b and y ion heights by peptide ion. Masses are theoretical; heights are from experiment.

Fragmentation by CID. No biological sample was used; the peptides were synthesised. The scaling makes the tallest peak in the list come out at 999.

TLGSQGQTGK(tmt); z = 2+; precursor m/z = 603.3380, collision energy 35
215.139 70 b2
272.160 40 b3
359.193 70 b4
360.216 20 y5^2
376.276 290 y1
424.245 180 y6^2
433.297 859 y2
467.761 200 y7^2
487.251 739 b5
496.272 819 y8^2
534.345 999 y3
544.273 110 b6
552.814 80 y9^2
662.403 250 y4
672.331 140 b7
719.425 889 y5
773.379 120 b8
830.400 120 b9
847.484 180 y6
934.516 40 y7
991.537 200 y8

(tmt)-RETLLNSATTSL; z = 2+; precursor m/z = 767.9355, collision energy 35
320.182 10 y3
386.271 50 b1
421.229 50 y4
478.790 60 b6^2
492.266 130 y5
515.314 50 b2
522.306 130 b7^2
557.825 150 b8^2
579.298 50 y6
608.348 250 b9^2
616.362 60 b3
658.872 390 b10^2
693.341 629 y7
702.388 999 b11^2
729.446 100 b4
806.425 40 y8
842.530 170 b5
919.509 20 y9
956.573 70 b6
1020.557 10 y10
1043.605 50 b7
1114.642 120 b8
1215.689 70 b9
1316.737 20 b10

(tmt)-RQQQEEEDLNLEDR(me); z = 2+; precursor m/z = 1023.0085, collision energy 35
304.162 40 y2
386.271 40 b1
514.330 30 b2
546.288 20 y4
579.291 20 b7^2
636.805 100 b8^2
642.388 40 b3
660.331 30 y5
693.347 20 b9^2
750.368 110 b10^2
770.447 50 b4
773.415 939 y6
806.910 30 b11^2
871.431 120 b12^2
888.442 150 y7
899.490 150 b5
928.945 420 b13^2
1028.532 50 b6
1146.527 130 y9
1157.575 200 b7
1272.602 999 b8
1275.570 40 y10
1385.686 50 b9
1403.629 30 y11
1499.729 40 b10
1531.687 10 y12
1612.813 20 b11
1659.746 30 y13
1741.855 200 b12
1856.882 559 b13

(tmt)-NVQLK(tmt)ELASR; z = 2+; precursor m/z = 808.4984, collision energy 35
262.151 40 y2
333.188 120 y3
344.213 519 b1
443.282 430 b2
446.272 929 y4
466.790 70 y6^2
521.345 230 b5^2
523.332 60 y7^2
571.340 480 b3
575.315 230 y5
585.866 350 b6^2
587.361 120 y8^2
636.896 300 y9^2
642.408 430 b7^2
677.927 789 b8^2
684.424 260 b4
721.443 649 b9^2
932.573 310 y6
1041.682 330 b5
1045.657 410 y7
1170.725 999 b6
1173.715 559 y8
1272.784 400 y9
1283.809 200 b7
1354.846 200 b8
1441.878 400 b9

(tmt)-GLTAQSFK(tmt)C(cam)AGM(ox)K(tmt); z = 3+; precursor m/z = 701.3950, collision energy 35
287.192 130 b1
376.276 300 y1
400.276 200 b2
406.204 10 y5^2
501.323 220 b3
523.311 40 y2
572.361 170 b4
580.333 200 y3
584.833 110 y6^2
646.392 999 b8^2
651.370 400 y4
658.367 260 y7^2
726.408 719 b9^2
761.926 639 b10^2
765.912 120 y9^2
787.451 160 b6
790.437 310 b11^2
801.431 190 y10^2
811.400 250 y5
851.955 350 y11^2
863.955 280 b12^2
908.497 150 y12^2
934.520 120 b7
1168.658 40 y6
1291.777 20 b8
1726.902 20 b12

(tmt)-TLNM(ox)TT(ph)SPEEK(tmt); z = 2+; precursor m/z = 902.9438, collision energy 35
331.218 40 b1
376.276 240 y1
444.302 60 b2
500.233 10 y6^2
505.318 90 y2
558.345 80 b3
624.275 20 y8^2
634.361 40 y3
681.297 10 y9^2
705.380 60 b4
731.414 330 y4
806.428 80 b5
818.446 999 y5
987.442 30 b6
1074.474 10 b7
1100.507 40 y7
1171.527 20 b8
1247.543 30 y8
1300.569 40 b9
1361.586 10 y9
1429.612 30 b10
1474.670 30 y10

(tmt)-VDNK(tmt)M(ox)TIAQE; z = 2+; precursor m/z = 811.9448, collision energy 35
276.119 20 y2
329.239 50 b1
444.266 430 b2
460.240 20 y4
531.805 40 b5^2
533.294 30 y7^2
558.308 120 b3
561.288 20 y5
582.328 260 b6^2
638.870 609 b7^2
647.829 100 y9^2
674.389 480 b8^2
708.323 50 y6
738.418 999 b9^2
915.566 60 b4
1062.602 20 b5
1065.581 20 y7
1163.649 30 b6
1179.624 180 y8
1276.734 40 b7
1294.651 50 y9
1347.771 50 b8

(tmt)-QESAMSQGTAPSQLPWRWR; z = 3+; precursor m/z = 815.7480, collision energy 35
358.229 209 b1
361.198 104 y2
400.719 104 y5^2
457.261 134 y6^2
487.271 373 b2
517.299 45 y3
521.291 45 y7^2
564.807 15 y8^2
574.303 239 b3
613.333 432 y9^2
645.341 716 b4
648.852 298 y10^2
699.375 134 y11^2
703.379 60 y4
727.886 104 y12^2
776.381 790 b5
791.916 104 y13^2
800.431 283 y5
835.432 194 y14^2
863.413 298 b6
900.952 224 y15^2
913.516 60 y6
936.470 253 y16^2
979.986 999 y17^2
991.472 224 b7
1041.574 15 y7
1043.023 194 b17^2
1044.508 745 y18^2
1048.493 149 b8
1128.606 89 y8
1136.062 865 b18^2
1149.541 239 b9
1220.578 373 b10
1225.659 164 y9
1296.696 30 y10
1532.721 30 b13
1645.805 45 b14

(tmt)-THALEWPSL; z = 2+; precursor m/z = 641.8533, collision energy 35
219.134 30 y2
316.187 470 y3
326.703 10 b4^2
391.224 60 b5^2
468.277 90 b2
476.748 30 y8^2
484.264 240 b6^2
502.266 200 y4
532.790 240 b7^2
539.314 50 b3
576.306 170 b8^2
652.398 80 b4
781.441 360 b5
967.520 999 b6

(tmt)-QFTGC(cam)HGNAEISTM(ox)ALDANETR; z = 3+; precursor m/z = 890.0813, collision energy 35
276.167 31 y2
358.229 31 b1
405.209 16 y3
480.732 78 b6^2
505.297 31 b2
509.242 94 b7^2
519.252 62 y4
566.264 343 b8^2
590.289 265 y5
601.782 250 b9^2
606.345 47 b3
663.366 31 b4
666.304 999 b10^2
705.316 219 y6
722.846 656 b11^2
733.843 31 y13^2
766.362 156 b12^2
816.885 62 b13^2
818.400 172 y7
823.397 156 b5
826.383 297 y15^2
854.894 62 y16^2
923.423 31 y17^2
925.922 187 b15^2
960.456 109 b6
982.464 187 b16^2
1017.477 16 b7
1031.949 62 y19^2
1036.473 94 y9
1039.977 265 b17^2
1075.496 78 b18^2
1082.473 16 y20^2
1131.520 31 b8
1132.517 47 b19^2
1137.521 125 y10
1156.008 31 y21^2
1197.039 125 b20^2
1202.557 31 b9
1224.552 375 y11
1247.562 47 b21^2
1331.600 31 b10
1337.637 156 y12
1444.684 47 b11
1466.679 47 y13
1537.716 31 y14